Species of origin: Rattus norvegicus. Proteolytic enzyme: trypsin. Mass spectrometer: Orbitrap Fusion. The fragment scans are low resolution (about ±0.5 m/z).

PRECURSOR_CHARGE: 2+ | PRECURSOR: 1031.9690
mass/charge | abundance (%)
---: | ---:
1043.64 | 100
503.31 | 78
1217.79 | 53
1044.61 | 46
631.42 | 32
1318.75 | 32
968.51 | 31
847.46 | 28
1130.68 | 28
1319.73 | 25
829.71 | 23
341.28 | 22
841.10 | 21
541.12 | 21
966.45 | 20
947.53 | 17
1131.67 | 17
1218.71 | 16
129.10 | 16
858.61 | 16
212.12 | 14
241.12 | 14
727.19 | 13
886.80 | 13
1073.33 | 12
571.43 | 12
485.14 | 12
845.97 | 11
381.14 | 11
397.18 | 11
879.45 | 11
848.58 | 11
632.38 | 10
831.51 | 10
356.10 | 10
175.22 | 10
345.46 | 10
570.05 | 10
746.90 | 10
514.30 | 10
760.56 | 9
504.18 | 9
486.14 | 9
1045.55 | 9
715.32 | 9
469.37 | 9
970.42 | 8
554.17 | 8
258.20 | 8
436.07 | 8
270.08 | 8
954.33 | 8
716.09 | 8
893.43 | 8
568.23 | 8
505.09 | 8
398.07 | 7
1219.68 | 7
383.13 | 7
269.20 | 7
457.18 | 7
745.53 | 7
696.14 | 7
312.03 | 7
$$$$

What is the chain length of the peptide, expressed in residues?
The peptide is 20 residues long.

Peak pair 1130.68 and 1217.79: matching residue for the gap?
Observed difference: 87.11. Matching residue: serine (S). Residue mass: 87.03.

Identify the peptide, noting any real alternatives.
EMSGPNETSSPVSEKPSGSR 0.99

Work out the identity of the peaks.
- 1043.64: y10
- 503.31: y5
- 1217.79: y12
- 1044.61: y10 iso1
- 631.42: y6
- 1318.75: y13
- 847.46: y8
- 1130.68: y11
- 1319.73: y13 iso1
- 1131.67: y11 iso1
- 1218.71: y12 iso1
- 858.61: y17^2+
- 848.58: y8 iso1
- 632.38: y6 iso1
- 175.22: y1
- 760.56: y7
- 504.18: y5 iso1
- 745.53: b7

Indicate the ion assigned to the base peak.
m/z: 1043.64 | Ion: y10 | Description: the last 10 residues (PVSEKPSGSR), charge 1+

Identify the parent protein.
SRC kinase signaling inhibitor 1 (Srcin1, A0ABK0LBK2), residues 1439 to 1458.

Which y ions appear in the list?
y1, y5, y6, y7, y8, y10, y11, y12, y13 and y17.